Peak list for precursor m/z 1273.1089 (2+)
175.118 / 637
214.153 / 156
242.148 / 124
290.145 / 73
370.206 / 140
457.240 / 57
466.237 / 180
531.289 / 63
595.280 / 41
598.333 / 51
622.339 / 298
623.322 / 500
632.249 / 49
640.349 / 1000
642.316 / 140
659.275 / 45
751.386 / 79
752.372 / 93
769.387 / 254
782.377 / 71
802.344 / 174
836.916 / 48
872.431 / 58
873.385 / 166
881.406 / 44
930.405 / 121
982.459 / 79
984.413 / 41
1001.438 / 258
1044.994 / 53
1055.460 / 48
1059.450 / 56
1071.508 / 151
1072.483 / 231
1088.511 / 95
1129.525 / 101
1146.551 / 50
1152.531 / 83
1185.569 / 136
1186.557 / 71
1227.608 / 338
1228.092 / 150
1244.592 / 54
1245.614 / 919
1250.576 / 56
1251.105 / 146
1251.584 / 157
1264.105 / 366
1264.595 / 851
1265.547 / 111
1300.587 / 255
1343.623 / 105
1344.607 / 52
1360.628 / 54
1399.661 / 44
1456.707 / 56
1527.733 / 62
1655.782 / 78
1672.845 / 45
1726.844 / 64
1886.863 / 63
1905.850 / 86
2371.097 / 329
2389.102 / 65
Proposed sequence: (cam)-ALQSGQC(cam)AGAALDVFTEEPPRDR [0.45]
What each peak is: [(640.349, "y5"), (1245.614, "y10"), (1264.595, "parent-NH3++"), (175.118, "y1"), (623.322, "y5-NH3"), (1264.105, "parent-H2O++"), (1227.608, "y10-H2O"), (2371.097, "b22"), (622.339, "y5-H2O"), (1001.438, "b10"), (1300.587, "b13"), (769.387, "y6"), (1072.483, "b11"), (466.237, "int PPRD"), (802.344, "b7"), (873.385, "b8"), (214.153, "a2"), (370.206, "b3"), (642.316, "b6"), (1185.569, "b12"), (242.148, "b2"), (930.405, "b9"), (1343.623, "y11-NH3"), (1129.525, "y9-NH3"), (1088.511, "y20++"), (752.372, "y6-NH3"), (1905.850, "b18"), (1152.531, "y21++"), (751.386, "y6-H2O"), (982.459, "y8-NH3"), (1655.782, "y15-NH3"), (290.145, "y2"), (1726.844, "y16-NH3"), (1886.863, "y17-NH3"), (1527.733, "y13-NH3"), (872.431, "y16++"), (457.240, "b4"), (1456.707, "y12-NH3"), (1360.628, "y11"), (1044.994, "y19++"), (1146.551, "y9"), (836.916, "y15++"), (1055.460, "b11-NH3"), (1672.845, "y15"), (881.406, "y7-NH3"), (1399.661, "b14"), (984.413, "b10-NH3")]

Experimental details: The sample was prepared from Homo sapiens. The sample: strain: HepG2; material: cell lysate; genotype: stable expression of FLAG-tagged CAD; treatment: pull-down with bait FLAG-CAD; extract: anti-FLAG M2 affinity purification, on-bead tryptic digest. Protein digestion was performed with trypsin. Mass spectrometer Q Exactive, fragmentation HCD.